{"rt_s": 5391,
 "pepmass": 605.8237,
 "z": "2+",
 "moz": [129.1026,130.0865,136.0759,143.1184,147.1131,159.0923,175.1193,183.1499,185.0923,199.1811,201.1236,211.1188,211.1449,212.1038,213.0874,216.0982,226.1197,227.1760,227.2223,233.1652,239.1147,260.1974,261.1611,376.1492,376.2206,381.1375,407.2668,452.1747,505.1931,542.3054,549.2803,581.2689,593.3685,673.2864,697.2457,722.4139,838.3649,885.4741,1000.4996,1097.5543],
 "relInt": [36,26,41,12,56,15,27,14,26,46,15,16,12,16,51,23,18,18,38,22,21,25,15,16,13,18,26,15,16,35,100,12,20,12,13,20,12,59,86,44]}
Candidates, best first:
1) IPDYESVFLK [very high, 99%]
Chemical formula: C58H87N11O17
Error: +3.9 ppm
Explained intensity: 64%
Organism: Danio rerio
Observed mass: 1209.633 Da
Peaks accounted for: 129.1026 y1-H2O | 130.0865 y1-NH3 | 136.0759 immonium Y | 147.1131 y1 | 183.1499 a2 | 185.0923 int(PD-CO) | 211.1449 b2 | 213.0874 int(PD) | 233.1652 int(FL-CO) | 260.1974 y2 | 261.1611 int(FL) | 376.1492 int(PDY) | 407.2668 y3 | 505.1931 int(PDYE) | 549.2803 y9²⁺ | 593.3685 y5 | 722.4139 y6 | 885.4741 y7 | 1000.4996 y8 | 1097.5543 y9

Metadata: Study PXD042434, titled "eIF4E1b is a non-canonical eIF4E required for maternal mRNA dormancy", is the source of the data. The sample was taken from Danio rerio. The peptides result from digestion with trypsin. MS/MS fragmentation: HCD.